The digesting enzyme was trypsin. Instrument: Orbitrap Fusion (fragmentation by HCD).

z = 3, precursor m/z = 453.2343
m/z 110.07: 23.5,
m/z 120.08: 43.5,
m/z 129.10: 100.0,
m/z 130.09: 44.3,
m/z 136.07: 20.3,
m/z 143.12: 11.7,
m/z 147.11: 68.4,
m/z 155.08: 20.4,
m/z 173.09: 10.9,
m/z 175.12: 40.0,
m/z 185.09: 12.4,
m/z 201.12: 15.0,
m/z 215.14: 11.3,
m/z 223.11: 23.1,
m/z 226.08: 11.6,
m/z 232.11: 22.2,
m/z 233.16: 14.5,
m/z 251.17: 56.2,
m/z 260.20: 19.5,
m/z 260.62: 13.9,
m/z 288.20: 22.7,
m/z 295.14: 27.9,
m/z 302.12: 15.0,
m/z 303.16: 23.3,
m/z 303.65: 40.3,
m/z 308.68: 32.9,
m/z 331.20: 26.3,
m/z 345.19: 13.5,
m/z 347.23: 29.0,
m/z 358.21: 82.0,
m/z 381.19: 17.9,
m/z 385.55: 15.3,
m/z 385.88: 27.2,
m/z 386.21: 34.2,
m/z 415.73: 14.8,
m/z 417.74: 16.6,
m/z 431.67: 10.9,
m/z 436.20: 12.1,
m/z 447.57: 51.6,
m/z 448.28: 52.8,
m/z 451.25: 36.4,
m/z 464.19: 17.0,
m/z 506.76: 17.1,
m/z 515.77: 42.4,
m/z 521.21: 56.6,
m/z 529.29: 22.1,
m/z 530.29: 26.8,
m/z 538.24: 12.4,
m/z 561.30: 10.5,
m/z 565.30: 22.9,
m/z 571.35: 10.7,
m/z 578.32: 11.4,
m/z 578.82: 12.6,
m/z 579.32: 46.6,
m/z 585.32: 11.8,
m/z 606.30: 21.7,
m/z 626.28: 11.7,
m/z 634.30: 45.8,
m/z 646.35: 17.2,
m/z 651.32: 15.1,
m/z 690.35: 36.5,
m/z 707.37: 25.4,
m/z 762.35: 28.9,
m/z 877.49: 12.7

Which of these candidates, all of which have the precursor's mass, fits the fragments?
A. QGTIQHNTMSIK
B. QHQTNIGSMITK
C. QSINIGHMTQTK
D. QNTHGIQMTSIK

Choice D, QNTHGIQMTSIK.

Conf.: high
Ion assignments: 110.07 imm. H; 129.10 y1-H2O; 130.09 y1-NH3; 147.11 y1; 226.08 b2-NH3; 232.11 b4-H2O²⁺; 260.20 y2; 260.62 b5-H2O²⁺; 345.19 y6-H2O²⁺; 347.23 y3; 381.19 b7-H2O²⁺; 448.28 y4; 464.19 b4-NH3; 521.21 b5-NH3; 538.24 b5; 561.30 y5-H2O; 579.32 y5; 606.30 b11²⁺; 634.30 b6-NH3; 651.32 b6; 690.35 y6-NH3; 707.37 y6; 762.35 b7-NH3; 877.49 y8